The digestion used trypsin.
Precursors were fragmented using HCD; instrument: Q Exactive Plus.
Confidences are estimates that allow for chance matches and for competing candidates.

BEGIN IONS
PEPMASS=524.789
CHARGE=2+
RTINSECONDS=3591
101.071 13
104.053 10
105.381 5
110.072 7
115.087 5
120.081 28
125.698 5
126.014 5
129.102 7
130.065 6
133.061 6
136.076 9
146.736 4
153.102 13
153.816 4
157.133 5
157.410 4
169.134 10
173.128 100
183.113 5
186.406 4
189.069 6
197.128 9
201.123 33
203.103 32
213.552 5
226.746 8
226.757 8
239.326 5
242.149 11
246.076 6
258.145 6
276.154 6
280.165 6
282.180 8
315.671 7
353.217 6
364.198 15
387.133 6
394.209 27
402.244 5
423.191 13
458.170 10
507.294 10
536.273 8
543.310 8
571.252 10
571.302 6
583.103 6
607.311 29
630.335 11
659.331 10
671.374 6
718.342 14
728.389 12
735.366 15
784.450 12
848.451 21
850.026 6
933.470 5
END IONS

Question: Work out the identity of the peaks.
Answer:
276.154  y2
423.191  y3
536.273  y4
607.311  y5
735.366  y6
848.451  y7
201.123  b2
129.102  y1-H2O
258.145  y2-H2O
543.310  y5-CH4SO
671.374  y6-CH4SO
718.342  y6-NH3
784.450  y7-CH4SO
183.113  b2-H2O
173.128  a2
101.071  immonium Q
104.053  immonium M

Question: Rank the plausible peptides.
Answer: {"SILQAIM(ox)EK": "confident"}